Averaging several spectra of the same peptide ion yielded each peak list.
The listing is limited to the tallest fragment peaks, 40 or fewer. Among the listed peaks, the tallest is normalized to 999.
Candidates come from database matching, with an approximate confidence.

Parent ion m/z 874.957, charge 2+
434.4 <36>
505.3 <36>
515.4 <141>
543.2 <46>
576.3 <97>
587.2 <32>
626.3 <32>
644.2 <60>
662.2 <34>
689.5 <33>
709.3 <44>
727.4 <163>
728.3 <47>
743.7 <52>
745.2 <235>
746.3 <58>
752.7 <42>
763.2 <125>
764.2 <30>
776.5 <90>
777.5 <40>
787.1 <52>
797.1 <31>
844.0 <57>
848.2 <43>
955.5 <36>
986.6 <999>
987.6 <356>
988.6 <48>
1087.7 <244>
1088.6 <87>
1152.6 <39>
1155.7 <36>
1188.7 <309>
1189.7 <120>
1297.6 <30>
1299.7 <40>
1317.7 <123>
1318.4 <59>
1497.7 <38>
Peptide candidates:
1. GTSWETTPISIAASISK - 99%
Calculated monoisotopic mass: 1747.8992 Da; Matched intensity: 78%; Bonds covered: 9 of 16
Assignments: 434.4: y4, 505.3: y5, 576.3: y6, 689.5: y7, 776.5: y8, 986.6: y10, 1087.7: y11, 1188.7: y12, 1317.7: y13, 662.2: b6, 763.2: b7, 1299.7: y13-H2O, 543.2: b5-H2O, 644.2: b6-H2O, 745.2: b7-H2O, 955.5: b9-H2O, 1155.7: b11-H2O, 1297.6: b13-H2O, 1497.7: b15-H2O, 764.2: b7 M+1, 777.5: y8 M+1, 987.6: y10 M+1, 1088.6: y11 M+1, 1189.7: y12 M+1

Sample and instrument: Derived from Schizosaccharomyces pombe. Fragmentation was carried out by CID. Fragment tolerance: 0.5 m/z.